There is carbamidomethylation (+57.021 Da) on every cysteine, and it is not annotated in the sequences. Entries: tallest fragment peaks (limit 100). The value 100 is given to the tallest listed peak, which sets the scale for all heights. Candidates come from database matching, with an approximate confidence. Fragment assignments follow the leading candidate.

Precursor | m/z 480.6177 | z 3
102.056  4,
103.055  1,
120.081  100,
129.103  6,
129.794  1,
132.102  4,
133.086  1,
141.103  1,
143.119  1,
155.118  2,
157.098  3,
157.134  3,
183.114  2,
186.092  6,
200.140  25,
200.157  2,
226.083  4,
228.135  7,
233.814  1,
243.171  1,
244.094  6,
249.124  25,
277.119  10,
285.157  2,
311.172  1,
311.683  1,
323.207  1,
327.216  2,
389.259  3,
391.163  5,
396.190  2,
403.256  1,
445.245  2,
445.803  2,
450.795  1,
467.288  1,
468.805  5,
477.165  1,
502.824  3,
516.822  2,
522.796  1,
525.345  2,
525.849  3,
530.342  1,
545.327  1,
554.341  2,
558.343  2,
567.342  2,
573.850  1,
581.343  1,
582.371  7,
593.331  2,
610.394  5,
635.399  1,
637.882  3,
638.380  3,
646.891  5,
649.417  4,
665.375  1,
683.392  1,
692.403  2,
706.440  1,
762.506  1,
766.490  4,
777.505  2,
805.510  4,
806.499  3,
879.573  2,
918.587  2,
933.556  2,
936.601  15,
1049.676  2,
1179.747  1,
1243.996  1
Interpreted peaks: 132.102 (y1 +L) | 610.394 (y6) | 766.490 (y7 +R) | 879.573 (y8 +I) | 936.601 (y9 +G) | 468.805 (y9(2+)) | 1049.676 (y10 +I) | 525.345 (y10(2+)) | 582.371 (y11(2+) +N) | 646.891 (y12(2+) +E) | 277.119 (b2 +FE) | 391.163 (b3 +N) | 573.850 (y11-NH3(2+)) | 637.882 (y12-H2O(2+)) | 638.380 (y12-NH3(2+)) | 249.124 (a2) | 129.103 (internal GV-CO) | 157.098 (internal GV) | 200.140 (internal NI-CO) | 226.083 (internal EN-H2O) | 228.135 (internal NI) | 244.094 (internal EN) | 285.157 (internal NIG) | 323.207 (internal PPK) | 327.216 (internal GIR) | 102.056 (immonium E) | 120.081 (immonium F)
First choice: FENIGIRPPKGVL
Reliability: 99%
Modified residues: none
Cleavages seen: 8 of 12
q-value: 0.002
From protein: AAA+ ATPase domain-containing protein (AXG93_862s1010, A0A176WJA4)
Protein positions: 197-209
Species: Marchantia polymorpha
Observed mass: 1438.831 Da
Specificity: one end was not made by the enzyme
Residues the ladder does not order: P8-V12

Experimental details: This one is from Marchantia polymorpha. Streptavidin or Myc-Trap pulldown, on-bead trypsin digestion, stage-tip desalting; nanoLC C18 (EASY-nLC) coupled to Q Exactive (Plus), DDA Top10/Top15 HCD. Protein cleavage by trypsin. MS2 spectra: HCD, acquired on Q Exactive.